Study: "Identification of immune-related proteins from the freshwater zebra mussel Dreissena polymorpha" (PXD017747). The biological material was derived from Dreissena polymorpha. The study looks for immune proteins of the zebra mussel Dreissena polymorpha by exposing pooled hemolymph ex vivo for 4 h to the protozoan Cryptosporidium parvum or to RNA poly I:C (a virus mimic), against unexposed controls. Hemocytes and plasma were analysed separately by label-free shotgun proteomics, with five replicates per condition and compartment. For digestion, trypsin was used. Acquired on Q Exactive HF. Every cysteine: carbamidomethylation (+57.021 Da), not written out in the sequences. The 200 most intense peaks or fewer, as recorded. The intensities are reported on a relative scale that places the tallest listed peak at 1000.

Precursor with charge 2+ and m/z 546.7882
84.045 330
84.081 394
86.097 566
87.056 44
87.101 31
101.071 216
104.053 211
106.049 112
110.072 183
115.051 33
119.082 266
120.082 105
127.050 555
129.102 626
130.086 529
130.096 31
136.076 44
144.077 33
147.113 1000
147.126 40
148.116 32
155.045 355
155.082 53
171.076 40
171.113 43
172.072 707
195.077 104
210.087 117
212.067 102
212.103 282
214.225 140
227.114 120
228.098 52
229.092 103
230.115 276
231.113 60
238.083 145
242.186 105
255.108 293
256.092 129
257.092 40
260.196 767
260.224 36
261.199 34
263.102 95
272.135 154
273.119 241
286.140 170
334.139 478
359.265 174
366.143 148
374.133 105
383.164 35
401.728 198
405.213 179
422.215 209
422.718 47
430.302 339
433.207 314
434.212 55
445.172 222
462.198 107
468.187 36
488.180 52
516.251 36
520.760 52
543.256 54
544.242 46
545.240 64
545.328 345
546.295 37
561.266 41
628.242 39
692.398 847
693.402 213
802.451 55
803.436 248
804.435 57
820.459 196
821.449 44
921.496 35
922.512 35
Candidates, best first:
1. GNTQFDAVIK, 99%
Explained intensity: 71%
Bond coverage: 7 of 9
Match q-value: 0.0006
Taxon: Dreissena polymorpha
Measured neutral mass: 1091.562 Da
Explained peaks: immonium Q-NH3 84.045, immonium K-NH3 84.081, immonium L/I 86.097, immonium N 87.056, immonium L/I 13C 87.101, immonium Q 101.071, immonium F 120.082, y1-H2O 129.102, y1-NH3 130.086, a2 144.077, y1 147.113, y1 13C 148.116, b2-NH3 155.045, int. AV 171.113, b2 172.072, int. TQ-H2O 212.103, int. TQ 230.115, y2-H2O 242.186, b3-H2O 255.108, b3-NH3 256.092, b3-NH3 13C 257.092, y2 260.196, y2 13C 261.199, int. FD 263.102, b3 273.119, int. DAV 286.140, int. FDA 334.139, y3 359.265, b4-H2O 383.164, y7-H2O++ 401.728, y4 430.302, int. FDAV 433.207, int. FDAV 13C 434.212, int. QFDA 462.198, y6 692.398, y6 13C 693.402, y7-H2O 802.451, y7-NH3 803.436, y7-NH3 13C 804.435, y7 820.459, y8 921.496